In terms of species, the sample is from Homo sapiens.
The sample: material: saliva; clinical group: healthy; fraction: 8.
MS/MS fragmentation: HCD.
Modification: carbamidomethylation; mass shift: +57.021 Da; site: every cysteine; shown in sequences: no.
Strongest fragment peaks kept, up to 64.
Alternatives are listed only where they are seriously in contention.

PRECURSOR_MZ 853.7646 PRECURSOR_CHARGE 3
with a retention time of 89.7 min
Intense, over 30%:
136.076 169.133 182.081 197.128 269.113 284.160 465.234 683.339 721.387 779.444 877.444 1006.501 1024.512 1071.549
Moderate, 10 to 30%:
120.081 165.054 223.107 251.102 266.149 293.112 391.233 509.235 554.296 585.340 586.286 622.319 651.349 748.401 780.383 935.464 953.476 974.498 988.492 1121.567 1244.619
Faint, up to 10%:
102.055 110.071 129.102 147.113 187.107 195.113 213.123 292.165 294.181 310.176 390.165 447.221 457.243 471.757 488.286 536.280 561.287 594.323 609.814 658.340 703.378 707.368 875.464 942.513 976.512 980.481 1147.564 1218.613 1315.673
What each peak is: 102.055 a1; 110.071 imm. H; 136.076 imm. Y; 169.133 internal PV-CO; 182.081 y1; 187.107 internal VS; 195.113 internal PP; 197.128 internal PV; 251.102 y2-H2O; 266.149 internal APP; 269.113 y2; 284.160 internal PVS; 292.165 internal PPP; 293.112 internal YE; 294.181 internal PPV; 390.165 internal YEP; 391.233 internal PPPV; 447.221 y4-H2O; 457.243 internal PPVY; 465.234 y4; 488.286 internal PPPPV; 509.235 b4; 554.296 internal PPPVY; 561.287 b10²⁺; 585.340 internal PPPPPV; 586.286 internal PPVYE; 594.323 a5; 609.814 b11²⁺; 622.319 b5; 651.349 internal PPPPVY; 658.340 b12²⁺; 683.339 internal PPPVYE; 703.378 b6-H2O; 721.387 b6; 935.464 b8-H2O; 953.476 b8; 974.498 b18-H2O²⁺; 1006.501 b9-H2O; 1024.512 b9; 1121.567 b10; 1147.564 y10; 1218.613 b11; 1244.619 y11; 1315.673 b12
Potential peptides:
1) EELHLVMTAPPPPPPPVYEPVSY (confident)
PTMs: none
Share of listed intensity explained: 77%
Protein match: Ezrin (EZR, P15311)
Location: 461-483
Species: Homo sapiens
Measured neutral mass: 2558.272 Da